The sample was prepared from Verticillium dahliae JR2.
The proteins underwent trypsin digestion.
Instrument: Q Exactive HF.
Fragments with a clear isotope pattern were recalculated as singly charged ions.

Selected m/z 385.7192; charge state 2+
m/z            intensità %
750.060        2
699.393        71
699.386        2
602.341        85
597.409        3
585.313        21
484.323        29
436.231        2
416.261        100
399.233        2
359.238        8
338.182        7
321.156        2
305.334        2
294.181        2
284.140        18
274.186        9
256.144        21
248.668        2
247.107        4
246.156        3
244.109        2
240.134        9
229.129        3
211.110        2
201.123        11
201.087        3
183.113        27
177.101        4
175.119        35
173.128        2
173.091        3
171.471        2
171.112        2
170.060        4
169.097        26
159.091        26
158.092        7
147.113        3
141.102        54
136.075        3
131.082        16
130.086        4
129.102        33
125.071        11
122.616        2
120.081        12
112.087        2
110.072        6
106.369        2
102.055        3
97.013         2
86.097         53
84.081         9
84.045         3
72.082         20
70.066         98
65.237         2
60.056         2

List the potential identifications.
1) APWGLAR (confidence 99%)

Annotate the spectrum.
| m/z | ion |
|---|---|
| 70.066 | P immonium |
| 86.097 | L/I immonium |
| 112.087 | R-NH3 immonium |
| 141.102 | a2 |
| 158.092 | y1-NH3 |
| 159.091 | W immonium |
| 169.097 | b2 |
| 171.112 | int(GL) |
| 175.119 | y1 |
| 229.129 | y2-NH3 |
| 244.109 | int(WG) |
| 246.156 | y2 |
| 256.144 | int(PW-CO) |
| 284.140 | int(PW) |
| 359.238 | y3 |
| 399.233 | y4-NH3 |
| 416.261 | y4 |
| 585.313 | y5-NH3 |
| 602.341 | y5 |
| 699.393 | y6 |

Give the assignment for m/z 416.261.
The ion observed at m/z 416.261 is y4. It represents the last 4 residues (GLAR), charge 1+.

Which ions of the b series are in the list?
b2.